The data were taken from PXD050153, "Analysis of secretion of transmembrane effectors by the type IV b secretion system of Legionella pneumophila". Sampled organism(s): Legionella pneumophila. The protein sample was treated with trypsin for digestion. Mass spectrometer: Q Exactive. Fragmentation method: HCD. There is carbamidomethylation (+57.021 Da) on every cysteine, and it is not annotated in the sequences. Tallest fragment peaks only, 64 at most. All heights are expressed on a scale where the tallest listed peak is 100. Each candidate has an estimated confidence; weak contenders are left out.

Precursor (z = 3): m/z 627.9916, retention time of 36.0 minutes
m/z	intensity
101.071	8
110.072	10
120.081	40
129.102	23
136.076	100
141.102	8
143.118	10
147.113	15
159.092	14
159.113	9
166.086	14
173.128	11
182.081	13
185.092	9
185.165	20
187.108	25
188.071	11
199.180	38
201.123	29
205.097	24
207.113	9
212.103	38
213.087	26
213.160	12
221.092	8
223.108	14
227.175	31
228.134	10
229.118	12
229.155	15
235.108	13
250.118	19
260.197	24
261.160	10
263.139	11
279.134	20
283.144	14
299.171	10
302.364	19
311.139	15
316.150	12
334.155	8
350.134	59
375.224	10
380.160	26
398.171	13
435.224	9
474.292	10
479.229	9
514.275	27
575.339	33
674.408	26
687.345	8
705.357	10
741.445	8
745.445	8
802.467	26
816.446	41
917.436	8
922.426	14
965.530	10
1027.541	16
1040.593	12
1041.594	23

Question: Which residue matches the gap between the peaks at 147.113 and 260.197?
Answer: The peaks are 113.084 apart, matching leucine or isoleucine (L/I) with residue mass 113.084.

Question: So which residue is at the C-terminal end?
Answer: It is lysine (K).

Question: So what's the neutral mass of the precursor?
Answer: That works out to 1880.953 Da: (m/z − 1.00728) × 3.

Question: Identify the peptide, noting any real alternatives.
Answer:
  VSLGQGYPDYGAVTVDIK 99%

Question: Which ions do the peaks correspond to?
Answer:
* 101.071 = immonium Q
* 129.102 = y1-H2O
* 136.076 = immonium Y
* 147.113 = y1
* 159.113 = a2
* 187.108 = b2
* 228.134 = int. GAV
* 260.197 = y2
* 299.171 = int. LGQ
* 316.150 = int. TVD
* 375.224 = y3
* 474.292 = y4
* 575.339 = y5
* 674.408 = y6
* 687.345 = b7-H2O
* 705.357 = b7
* 745.445 = y7
* 802.467 = y8
* 917.436 = b9
* 965.530 = y9

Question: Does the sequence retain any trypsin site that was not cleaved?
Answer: Count: 0.

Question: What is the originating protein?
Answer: Uncharacterized protein (C3928_15080, A0A2S6EU98), residues 92 to 109 (shared; other genes: 2).